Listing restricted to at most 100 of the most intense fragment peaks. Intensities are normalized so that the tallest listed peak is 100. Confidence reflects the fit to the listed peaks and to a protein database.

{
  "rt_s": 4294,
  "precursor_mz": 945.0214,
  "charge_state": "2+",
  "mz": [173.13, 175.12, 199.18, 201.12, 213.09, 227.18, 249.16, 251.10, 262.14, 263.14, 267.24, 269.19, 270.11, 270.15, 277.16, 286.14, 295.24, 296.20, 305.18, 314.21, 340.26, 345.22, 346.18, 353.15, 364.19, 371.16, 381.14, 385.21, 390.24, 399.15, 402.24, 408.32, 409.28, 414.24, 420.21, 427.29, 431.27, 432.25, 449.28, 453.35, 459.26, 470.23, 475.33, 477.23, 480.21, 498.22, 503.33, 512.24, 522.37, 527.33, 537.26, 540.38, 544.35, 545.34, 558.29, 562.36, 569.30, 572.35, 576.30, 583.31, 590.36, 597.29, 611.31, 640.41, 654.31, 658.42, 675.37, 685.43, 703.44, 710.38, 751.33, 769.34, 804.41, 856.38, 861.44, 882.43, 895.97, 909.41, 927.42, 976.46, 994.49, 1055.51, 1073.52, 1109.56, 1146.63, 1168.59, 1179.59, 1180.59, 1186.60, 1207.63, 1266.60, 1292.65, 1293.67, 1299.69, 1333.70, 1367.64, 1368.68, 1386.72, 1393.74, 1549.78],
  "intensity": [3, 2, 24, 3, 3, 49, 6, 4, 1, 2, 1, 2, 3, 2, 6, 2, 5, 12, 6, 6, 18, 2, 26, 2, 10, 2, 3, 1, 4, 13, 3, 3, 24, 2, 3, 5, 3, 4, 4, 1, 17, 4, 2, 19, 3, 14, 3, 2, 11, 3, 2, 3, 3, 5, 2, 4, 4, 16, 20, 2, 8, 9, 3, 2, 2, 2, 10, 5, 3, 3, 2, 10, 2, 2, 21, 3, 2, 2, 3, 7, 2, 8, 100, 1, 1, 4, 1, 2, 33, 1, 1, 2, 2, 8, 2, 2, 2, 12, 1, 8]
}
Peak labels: 305.18 y3; 420.21 y4; 477.23 y5; 576.30 y6; 675.37 y7; 804.41 y8; 861.44 y9; 976.46 y10; 1073.52 y11; 537.26 y11++; 1186.60 y12; 1299.69 y13; 1386.72 y14; 1549.78 y15; 227.18 b2; 340.26 b3; 503.33 b4; 590.36 b5; 703.44 b6; 201.12 y2-NH3; 558.29 y6-H2O; 1055.51 y11-H2O; 1168.59 y12-H2O; 572.35 b5-H2O; 685.43 b6-H2O; 199.18 a2; 475.33 a4; 562.36 a5; 213.09 internal PD; 249.16 internal IY-CO; 251.10 internal YS; 270.11 internal PDG; 277.16 internal IY; 286.14 internal GEV; 296.20 internal SIL-H2O; 314.21 internal SIL; 346.18 internal IYS-H2O; 364.19 internal IYS; 385.21 internal GEVV; 390.24 internal LIY; 399.15 internal PDGE; 498.22 internal PDGEV; 597.29 internal PDGEVV
Proposed sequence: LLIYSILPDGEVVGDSAK (0.99)
Mods: none
Molecular formula: C86H141N19O28
Calculated monoisotopic mass: 1888.0193 Da
Explained intensity: 73%
Backbone bonds with an ion: 14 of 17
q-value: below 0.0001
From protein: Alpha-2-macroglobulin (LOC113922167, A0A6J2D0A8)
Residues: 540-557
Species: Zalophus californianus
Residues the ladder does not order: S16-K18

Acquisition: Species sampled: Zalophus californianus. The sample: material: cerebrospinal fluid; setting: stranded animals in rehabilitation, collected post-mortem. Cleaved with trypsin. Instrument | Orbitrap Fusion Lumos.